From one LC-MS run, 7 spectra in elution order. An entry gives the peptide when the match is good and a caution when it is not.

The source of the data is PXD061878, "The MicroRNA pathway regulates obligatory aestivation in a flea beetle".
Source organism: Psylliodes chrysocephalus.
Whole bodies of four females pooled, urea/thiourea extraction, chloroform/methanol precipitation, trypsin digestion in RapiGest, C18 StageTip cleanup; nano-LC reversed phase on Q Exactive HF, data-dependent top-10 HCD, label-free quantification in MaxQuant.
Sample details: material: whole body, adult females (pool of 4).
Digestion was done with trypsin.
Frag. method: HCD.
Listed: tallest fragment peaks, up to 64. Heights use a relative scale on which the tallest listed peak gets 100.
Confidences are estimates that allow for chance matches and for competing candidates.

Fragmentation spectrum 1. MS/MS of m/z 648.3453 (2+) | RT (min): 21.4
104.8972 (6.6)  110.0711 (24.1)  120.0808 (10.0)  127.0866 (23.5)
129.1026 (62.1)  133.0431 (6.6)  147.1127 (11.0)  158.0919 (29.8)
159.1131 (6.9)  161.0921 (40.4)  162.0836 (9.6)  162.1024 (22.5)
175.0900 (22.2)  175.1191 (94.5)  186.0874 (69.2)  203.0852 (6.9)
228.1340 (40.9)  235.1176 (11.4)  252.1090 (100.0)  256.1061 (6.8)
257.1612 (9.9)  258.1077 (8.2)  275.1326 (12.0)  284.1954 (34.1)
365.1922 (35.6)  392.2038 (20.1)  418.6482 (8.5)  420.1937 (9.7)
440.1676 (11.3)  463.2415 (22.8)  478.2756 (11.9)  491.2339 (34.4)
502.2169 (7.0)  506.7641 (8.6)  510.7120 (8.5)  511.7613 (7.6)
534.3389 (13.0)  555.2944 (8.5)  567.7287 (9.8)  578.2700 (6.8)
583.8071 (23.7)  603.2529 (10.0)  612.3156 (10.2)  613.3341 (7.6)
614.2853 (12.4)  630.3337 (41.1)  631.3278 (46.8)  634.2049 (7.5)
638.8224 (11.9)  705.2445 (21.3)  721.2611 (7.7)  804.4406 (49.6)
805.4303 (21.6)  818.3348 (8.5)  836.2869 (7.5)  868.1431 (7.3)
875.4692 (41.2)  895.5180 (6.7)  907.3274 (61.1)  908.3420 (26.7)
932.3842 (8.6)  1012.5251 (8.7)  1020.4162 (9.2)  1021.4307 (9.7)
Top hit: AGGPHASAMQLVR picked at isotope +1
Confidence: high
Formula: C54H91N19O16S
Bonds covered: 8 of 12
Residues whose order the peaks leave open: A8-V12
Fragment assignments:
Imm-H: 110.0711
a3: 158.0919
y1: 175.1191
b3: 186.0874
y2-NH3: 257.1612
a5: 392.2038
b5: 420.1937
a6: 463.2415
b6: 491.2339
y9++: 506.7641
y10++: 555.2944
b7: 578.2700
y11++: 583.8071
y12++: 612.3156
p-H2O++: 638.8224
y7: 804.4406
y8: 875.4692
y9: 1012.5251

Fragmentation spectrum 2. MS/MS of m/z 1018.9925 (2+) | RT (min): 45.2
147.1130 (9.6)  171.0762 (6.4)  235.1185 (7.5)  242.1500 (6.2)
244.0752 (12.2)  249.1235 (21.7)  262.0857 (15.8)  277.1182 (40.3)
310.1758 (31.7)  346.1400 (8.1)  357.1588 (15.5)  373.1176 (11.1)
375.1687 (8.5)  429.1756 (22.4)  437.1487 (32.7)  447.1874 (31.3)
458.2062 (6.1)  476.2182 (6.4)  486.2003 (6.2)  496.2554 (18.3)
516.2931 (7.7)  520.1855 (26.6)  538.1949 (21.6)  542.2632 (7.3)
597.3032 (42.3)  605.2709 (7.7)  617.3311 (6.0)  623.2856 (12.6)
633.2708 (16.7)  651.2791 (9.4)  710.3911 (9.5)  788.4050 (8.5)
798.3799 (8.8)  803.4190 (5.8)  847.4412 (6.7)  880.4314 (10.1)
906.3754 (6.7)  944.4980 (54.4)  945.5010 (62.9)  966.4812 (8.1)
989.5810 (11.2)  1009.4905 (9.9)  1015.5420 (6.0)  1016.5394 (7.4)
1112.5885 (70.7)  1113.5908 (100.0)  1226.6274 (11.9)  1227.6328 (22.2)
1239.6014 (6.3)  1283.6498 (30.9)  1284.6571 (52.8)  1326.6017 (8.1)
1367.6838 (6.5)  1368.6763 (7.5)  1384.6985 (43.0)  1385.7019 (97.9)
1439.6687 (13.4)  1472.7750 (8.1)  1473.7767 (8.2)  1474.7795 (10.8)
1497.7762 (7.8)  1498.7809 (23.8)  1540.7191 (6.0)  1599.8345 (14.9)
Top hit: FEC[Carbamidomethyl]TITGNPAPHITWYK picked at isotope +2
Confidence: low
Next best: FEC[Carbamidomethyl]TITGN[Deamidated]PAPHITWYK picked at isotope +1 [very low]
Fragment assignments for the leading candidate:
y1: 147.1130
int(PH): 235.1185
int(C[Carbamidomethyl]T-H2O): 244.0752
a2: 249.1235
int(C[Carbamidomethyl]T): 262.0857
b2: 277.1182
y2: 310.1758
int(C[Carbamidomethyl]TI-H2O): 357.1588
int(C[Carbamidomethyl]TI): 375.1687
b3: 437.1487
int(C[Carbamidomethyl]TIT): 476.2182
y3: 496.2554
int(PAPHI): 516.2931
b4-H2O: 520.1855
b4: 538.1949
y4: 597.3032
a5: 623.2856
b5-H2O: 633.2708
b5: 651.2791
y5: 710.3911
y6: 847.4412
y7: 944.4980
y7 isotope: 945.5010
y8: 1015.5420
y8 isotope: 1016.5394
y9: 1112.5885
y9 isotope: 1113.5908
y10: 1226.6274
y10 isotope: 1227.6328
y11: 1283.6498
y11 isotope: 1284.6571
y12-NH3: 1367.6838
y12-NH3 isotope: 1368.6763
y12: 1384.6985
y12 isotope: 1385.7019
y13: 1497.7762
y13 isotope: 1498.7809

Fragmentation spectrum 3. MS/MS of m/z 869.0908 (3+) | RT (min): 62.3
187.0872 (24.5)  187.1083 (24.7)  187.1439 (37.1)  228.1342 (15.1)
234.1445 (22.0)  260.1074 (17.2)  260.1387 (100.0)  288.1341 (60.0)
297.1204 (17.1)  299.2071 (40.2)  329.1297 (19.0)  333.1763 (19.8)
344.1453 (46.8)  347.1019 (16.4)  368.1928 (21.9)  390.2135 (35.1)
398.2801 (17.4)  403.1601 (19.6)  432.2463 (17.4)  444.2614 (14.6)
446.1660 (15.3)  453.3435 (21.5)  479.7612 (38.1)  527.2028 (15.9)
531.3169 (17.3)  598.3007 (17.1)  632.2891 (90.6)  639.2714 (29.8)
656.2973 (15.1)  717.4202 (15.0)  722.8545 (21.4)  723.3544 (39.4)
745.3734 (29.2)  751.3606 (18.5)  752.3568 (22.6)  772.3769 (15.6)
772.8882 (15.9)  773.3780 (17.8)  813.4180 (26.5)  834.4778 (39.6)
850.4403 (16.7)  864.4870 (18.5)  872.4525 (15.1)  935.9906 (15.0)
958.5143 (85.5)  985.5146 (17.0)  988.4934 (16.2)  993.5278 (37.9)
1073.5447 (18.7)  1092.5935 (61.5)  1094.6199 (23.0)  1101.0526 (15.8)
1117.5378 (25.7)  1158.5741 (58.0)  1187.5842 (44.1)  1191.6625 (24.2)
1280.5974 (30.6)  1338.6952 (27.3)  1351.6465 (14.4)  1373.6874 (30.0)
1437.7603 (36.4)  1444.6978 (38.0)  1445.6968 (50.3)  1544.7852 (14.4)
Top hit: TWDC[Carbamidomethyl]AVQ[Deamidated]VVVPDKEMVLPGEDSK picked at isotope +2
Confidence: moderate
Next best: TWDC[Carbamidomethyl]AVQVVVPDKEMVLPGEDSK picked at isotope +3 [very low]
Fragment assignments for the leading candidate:
y2: 234.1445
a2: 260.1387
b2: 288.1341
int(DC[Carbamidomethyl]A): 347.1019
b3: 403.1601
y6: 632.2891
y13++: 722.8545
y13++ isotope: 723.3544
y7: 745.3734
y14++: 772.3769
y15-NH3++: 813.4180
y17++: 935.9906
y18++: 985.5146
y20++: 1101.0526
y21++: 1158.5741
y13: 1444.6978
y13 isotope: 1445.6968

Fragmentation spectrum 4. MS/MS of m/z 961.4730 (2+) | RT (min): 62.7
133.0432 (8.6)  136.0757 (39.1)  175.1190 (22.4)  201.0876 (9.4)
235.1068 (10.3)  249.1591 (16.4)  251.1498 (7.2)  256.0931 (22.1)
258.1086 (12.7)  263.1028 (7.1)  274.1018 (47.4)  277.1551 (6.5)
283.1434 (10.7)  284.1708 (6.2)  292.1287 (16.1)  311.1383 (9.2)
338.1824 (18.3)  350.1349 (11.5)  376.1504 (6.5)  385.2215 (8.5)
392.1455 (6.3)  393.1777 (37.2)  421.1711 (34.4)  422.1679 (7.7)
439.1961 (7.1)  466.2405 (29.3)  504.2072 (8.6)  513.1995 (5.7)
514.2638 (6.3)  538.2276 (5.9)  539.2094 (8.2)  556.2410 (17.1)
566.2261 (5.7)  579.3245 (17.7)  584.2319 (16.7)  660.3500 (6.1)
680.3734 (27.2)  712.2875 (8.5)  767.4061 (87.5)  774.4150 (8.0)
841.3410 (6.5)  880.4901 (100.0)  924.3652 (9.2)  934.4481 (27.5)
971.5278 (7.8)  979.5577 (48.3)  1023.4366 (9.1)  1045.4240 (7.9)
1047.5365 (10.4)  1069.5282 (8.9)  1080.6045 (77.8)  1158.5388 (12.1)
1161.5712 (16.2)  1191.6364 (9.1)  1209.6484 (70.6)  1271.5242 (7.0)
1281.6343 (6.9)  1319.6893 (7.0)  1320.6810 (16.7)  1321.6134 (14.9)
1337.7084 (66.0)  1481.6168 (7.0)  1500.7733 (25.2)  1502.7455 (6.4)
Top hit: ASDFYQETVLSTIQYR picked at isotope +1
Confidence: very high
Formula: C86H129N21O29
Bonds covered: 13 of 15
Residues whose order the peaks leave open: A1-D3
Fragment assignments:
Imm-Y: 136.0757
y1: 175.1190
int(DF-CO): 235.1068
b3-H2O: 256.0931
int(QE): 258.1086
int(DF): 263.1028
b3: 274.1018
int(FY-CO): 283.1434
int(YQ): 292.1287
int(FY): 311.1383
y2: 338.1824
int(SDF): 350.1349
a4: 393.1777
b4: 421.1711
int(FYQ): 439.1961
y3: 466.2405
int(SDFY): 513.1995
a5: 556.2410
b5-H2O: 566.2261
y4: 579.3245
b5: 584.2319
y11-H2O++: 660.3500
y5: 680.3734
b6: 712.2875
y6: 767.4061
b7: 841.3410
y7: 880.4901
b8-H2O: 924.3652
y8: 979.5577
b9-H2O: 1023.4366
y9: 1080.6045
y10-H2O: 1191.6364
y10: 1209.6484
y11-H2O: 1319.6893
y11-NH3: 1320.6810
y11: 1337.7084
y12: 1500.7733

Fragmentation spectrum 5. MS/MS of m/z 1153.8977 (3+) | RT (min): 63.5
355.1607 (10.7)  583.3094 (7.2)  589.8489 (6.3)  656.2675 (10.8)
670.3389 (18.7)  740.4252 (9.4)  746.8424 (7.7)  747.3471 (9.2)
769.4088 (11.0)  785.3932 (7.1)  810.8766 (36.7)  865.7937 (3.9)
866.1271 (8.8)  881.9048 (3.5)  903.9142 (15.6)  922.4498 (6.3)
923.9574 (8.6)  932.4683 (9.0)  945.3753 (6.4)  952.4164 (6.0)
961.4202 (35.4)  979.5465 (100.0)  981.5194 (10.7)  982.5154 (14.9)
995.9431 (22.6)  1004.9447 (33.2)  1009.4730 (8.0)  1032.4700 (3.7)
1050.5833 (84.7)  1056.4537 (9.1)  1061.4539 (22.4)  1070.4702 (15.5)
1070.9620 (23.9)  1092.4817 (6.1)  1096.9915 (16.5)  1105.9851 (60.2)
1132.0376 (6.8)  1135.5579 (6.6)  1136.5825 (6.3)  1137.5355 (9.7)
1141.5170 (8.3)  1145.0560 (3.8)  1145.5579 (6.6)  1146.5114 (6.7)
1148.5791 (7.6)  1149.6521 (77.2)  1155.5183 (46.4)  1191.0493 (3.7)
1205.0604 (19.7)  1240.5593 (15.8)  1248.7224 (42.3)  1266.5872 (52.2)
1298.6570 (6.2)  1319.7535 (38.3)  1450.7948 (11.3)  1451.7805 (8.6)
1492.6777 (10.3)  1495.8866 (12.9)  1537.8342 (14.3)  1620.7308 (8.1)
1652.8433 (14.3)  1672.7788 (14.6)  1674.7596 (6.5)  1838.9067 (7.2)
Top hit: GFATSAIHHSQEPEQWDSMAVVAPLVSSTTFK picked at isotope +1
Confidence: very high
Formula: C154H232N40O49S
Bonds covered: 18 of 31
Residues whose order the peaks leave open: G1-H8, P13-E14, P24-L25, S28-K32
Fragment assignments:
int(QEP): 355.1607
y5: 583.3094
int(PEQWD): 656.2675
y6: 670.3389
b14++: 746.8424
b14++ isotope: 747.3471
y7: 769.4088
b8: 785.3932
b15++: 810.8766
b16++: 903.9142
b9: 922.4498
b17-H2O++: 952.4164
b17++: 961.4202
y9: 979.5465
b18-H2O++: 995.9431
b18++: 1004.9447
b10: 1009.4730
y10: 1050.5833
b19-H2O++: 1061.4539
b19++: 1070.4702
b20-H2O++: 1096.9915
b20++: 1105.9851
b11: 1137.5355
b21-H2O++: 1146.5114
y11: 1149.6521
b21++: 1155.5183
b22++: 1205.0604
b23++: 1240.5593
y12: 1248.7224
b12: 1266.5872
y13: 1319.7535
y14: 1450.7948
b14: 1492.6777
y15: 1537.8342
b15: 1620.7308
y16: 1652.8433
y17: 1838.9067

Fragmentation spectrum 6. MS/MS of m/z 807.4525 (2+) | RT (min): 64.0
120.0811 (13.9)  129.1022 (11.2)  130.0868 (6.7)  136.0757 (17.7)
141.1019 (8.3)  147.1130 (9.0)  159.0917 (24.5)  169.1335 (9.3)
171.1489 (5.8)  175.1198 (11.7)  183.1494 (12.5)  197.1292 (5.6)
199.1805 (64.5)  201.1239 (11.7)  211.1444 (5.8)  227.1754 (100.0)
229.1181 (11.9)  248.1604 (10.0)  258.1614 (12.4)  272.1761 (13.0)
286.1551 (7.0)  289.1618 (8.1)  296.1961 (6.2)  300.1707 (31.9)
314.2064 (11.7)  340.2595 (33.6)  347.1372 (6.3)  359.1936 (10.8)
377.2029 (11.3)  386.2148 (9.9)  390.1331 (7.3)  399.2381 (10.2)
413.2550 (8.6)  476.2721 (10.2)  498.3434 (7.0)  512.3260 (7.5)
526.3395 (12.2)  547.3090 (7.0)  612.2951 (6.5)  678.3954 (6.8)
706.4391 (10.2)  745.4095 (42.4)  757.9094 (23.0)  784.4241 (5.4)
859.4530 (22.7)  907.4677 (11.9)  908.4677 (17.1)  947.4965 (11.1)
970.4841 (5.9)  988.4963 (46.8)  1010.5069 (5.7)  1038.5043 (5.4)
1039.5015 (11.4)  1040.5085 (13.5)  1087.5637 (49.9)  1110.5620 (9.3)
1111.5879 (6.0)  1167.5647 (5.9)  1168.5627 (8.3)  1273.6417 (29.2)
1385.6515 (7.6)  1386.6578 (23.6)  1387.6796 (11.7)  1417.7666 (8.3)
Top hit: LLLWVENPTAVETK picked at isotope +1
Confidence: very high
Formula: C75H121N17O22
Bonds covered: 11 of 13
Residues whose order the peaks leave open: P8-T9
Fragment assignments:
y1-H2O: 129.1022
y1-NH3: 130.0868
y1: 147.1130
Imm-W: 159.0917
a2: 199.1805
int(VE-CO): 201.1239
b2: 227.1754
int(VE): 229.1181
y2: 248.1604
int(WV-CO): 258.1614
int(LW-CO): 272.1761
int(WV): 286.1551
int(LW): 300.1707
b3: 340.2595
y3-H2O: 359.1936
y3: 377.2029
int(LWV): 399.2381
int(LLW): 413.2550
y4: 476.2721
a4: 498.3434
int(LLWV): 512.3260
b4: 526.3395
y5: 547.3090
y7: 745.4095
y8: 859.4530
y9-H2O: 970.4841
y9: 988.4963
y10: 1087.5637
y11: 1273.6417

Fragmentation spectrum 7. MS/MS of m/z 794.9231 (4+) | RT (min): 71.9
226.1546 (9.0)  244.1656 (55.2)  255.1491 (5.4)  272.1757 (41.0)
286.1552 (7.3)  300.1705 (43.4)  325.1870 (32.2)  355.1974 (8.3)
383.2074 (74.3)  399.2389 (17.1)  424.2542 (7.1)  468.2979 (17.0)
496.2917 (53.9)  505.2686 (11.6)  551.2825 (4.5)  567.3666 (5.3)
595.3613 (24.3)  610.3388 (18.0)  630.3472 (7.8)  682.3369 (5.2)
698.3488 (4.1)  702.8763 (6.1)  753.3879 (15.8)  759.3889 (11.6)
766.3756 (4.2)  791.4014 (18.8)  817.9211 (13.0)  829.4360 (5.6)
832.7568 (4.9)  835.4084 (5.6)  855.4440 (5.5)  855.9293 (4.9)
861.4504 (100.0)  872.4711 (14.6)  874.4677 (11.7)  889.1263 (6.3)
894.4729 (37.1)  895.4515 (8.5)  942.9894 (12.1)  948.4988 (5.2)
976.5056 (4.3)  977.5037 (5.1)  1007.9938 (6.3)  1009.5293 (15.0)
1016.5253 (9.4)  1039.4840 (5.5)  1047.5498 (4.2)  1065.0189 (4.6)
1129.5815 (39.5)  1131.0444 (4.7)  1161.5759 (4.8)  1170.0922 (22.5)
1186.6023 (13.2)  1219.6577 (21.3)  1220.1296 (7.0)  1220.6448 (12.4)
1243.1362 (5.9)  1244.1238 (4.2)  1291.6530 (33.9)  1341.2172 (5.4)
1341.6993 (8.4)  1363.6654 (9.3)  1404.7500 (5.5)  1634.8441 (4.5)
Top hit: PVWIVPLNPEFHLTEGQPLHLEGTVEPK
Confidence: very high
Formula: C149H226N36O41
Bonds covered: 17 of 27
Residues whose order the peaks leave open: P1-W3, P9-E10, T14-E15, G16-Q17, P18-L19, G23-E26, P27-K28
Fragment assignments:
y2-H2O: 226.1546
y2: 244.1656
int(WI-CO): 272.1757
int(VW): 286.1552
int(WI): 300.1705
int(PLN): 325.1870
y3-H2O: 355.1974
b3: 383.2074
int(VWI): 399.2389
int(VPLN): 424.2542
a4: 468.2979
b4: 496.2917
y9++: 505.2686
int(PLNPE): 551.2825
a5: 567.3666
b5: 595.3613
y11++: 610.3388
y6: 630.3472
int(PLNPEF): 698.3488
y13++: 702.8763
y20+++: 753.3879
y7: 759.3889
y21+++: 791.4014
y15++: 817.9211
y8-NH3: 855.4440
y23+++: 861.4504
y8: 872.4711
y16++: 874.4677
y24+++: 894.4729
y17++: 942.9894
y9: 1009.5293
y18++: 1016.5253
y20++: 1129.5815
y21++: 1186.6023
y11: 1219.6577
y22++: 1243.1362
y23++: 1291.6530
y24++: 1341.2172
y13: 1404.7500
y15: 1634.8441